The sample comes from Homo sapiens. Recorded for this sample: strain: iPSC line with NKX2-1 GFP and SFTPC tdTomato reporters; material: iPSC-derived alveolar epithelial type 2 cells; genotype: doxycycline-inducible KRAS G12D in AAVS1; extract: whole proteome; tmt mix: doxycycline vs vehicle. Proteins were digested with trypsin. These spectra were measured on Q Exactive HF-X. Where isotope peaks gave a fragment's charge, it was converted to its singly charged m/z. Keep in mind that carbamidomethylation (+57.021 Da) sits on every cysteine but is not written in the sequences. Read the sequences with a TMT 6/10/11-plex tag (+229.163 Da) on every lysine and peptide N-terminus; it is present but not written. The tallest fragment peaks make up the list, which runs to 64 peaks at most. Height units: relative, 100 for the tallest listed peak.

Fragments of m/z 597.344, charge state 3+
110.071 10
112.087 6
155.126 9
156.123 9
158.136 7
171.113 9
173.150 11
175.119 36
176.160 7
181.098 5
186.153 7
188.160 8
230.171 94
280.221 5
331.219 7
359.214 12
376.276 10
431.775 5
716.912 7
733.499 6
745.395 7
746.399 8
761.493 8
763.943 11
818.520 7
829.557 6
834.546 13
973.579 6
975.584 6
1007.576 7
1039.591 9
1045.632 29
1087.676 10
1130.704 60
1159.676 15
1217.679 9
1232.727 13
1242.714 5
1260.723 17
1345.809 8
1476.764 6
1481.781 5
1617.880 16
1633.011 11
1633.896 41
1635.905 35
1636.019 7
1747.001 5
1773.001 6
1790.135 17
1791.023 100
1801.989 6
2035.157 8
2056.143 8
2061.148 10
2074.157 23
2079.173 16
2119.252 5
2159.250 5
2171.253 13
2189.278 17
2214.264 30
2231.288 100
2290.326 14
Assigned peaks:
m/z 112.087: immonium R-NH3
m/z 175.119: y1
m/z 230.171: whole tag
m/z 331.219: a1
m/z 359.214: b1
m/z 745.395: y6
m/z 829.557: b3
m/z 1045.632: b5
m/z 1159.676: b6
m/z 1232.727: a7
m/z 1242.714: b7-H2O
m/z 1260.723: b7
Likeliest peptide: ELKTDNTLNQR
Assignment confidence: strong
Mods: only the fixed ones | Theoretical neutral mass: 1789.0100 Da | Matched intensity: 24% | Bond coverage: 6 of 10 | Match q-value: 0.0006 | From protein: Polypyrimidine tract-binding protein 2 (PTBP2, Q9UKA9) | Residues: 135-145 | Precursor neutral mass: 1789.010 Da | Stretches of unproven order: L2-K3, T4-D5, L8-Q10